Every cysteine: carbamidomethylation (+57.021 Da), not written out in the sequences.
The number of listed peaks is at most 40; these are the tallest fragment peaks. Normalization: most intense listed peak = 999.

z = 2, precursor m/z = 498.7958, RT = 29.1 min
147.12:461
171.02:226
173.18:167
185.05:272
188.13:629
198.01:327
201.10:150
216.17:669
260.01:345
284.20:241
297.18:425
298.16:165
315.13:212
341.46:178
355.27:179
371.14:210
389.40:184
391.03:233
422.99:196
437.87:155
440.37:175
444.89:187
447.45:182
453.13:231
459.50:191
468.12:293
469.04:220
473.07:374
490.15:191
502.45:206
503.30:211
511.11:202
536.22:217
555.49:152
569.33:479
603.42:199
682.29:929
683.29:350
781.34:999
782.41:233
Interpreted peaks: y1 = 147.12, a2 = 188.13, b2-H2O = 198.01, b2 = 216.17, y2 = 284.20, b3-H2O = 297.18, b3 = 315.13, y3 = 355.27, y4 = 468.12, y5 = 569.33, y6 = 682.29, y6 iso1 = 683.29, y7 = 781.34, y7 iso1 = 782.41
Proposed peptide: NTVITIAHK
P(correct): 99%
PTMs: none
Molecular formula: C44H77N13O13
Monoisotopic mass: 995.5764 Da
Matched intensity: 54%
Bonds covered: 7 of 8
Precursor neutral mass: 995.577 Da

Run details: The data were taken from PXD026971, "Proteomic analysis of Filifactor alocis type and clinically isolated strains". Species sampled: Filifactor alocis. The study compares the whole proteomes of a Filifactor alocis reference strain and nine clinical oral isolates by label-free quantification, in triplicate cultures per strain. Strains carrying the RTX toxin gene ftxA are compared with strains lacking it. The sample: material: cells; medium: fastidious anaerobe agar; time: 3 days; extract: tryptic digest (PreOmics iST). The proteins underwent trypsin digestion. The fragmentation method was HCD, and the measurements were made on Orbitrap Fusion. Fragments were measured at unit resolution, so match them within 0.5 m/z.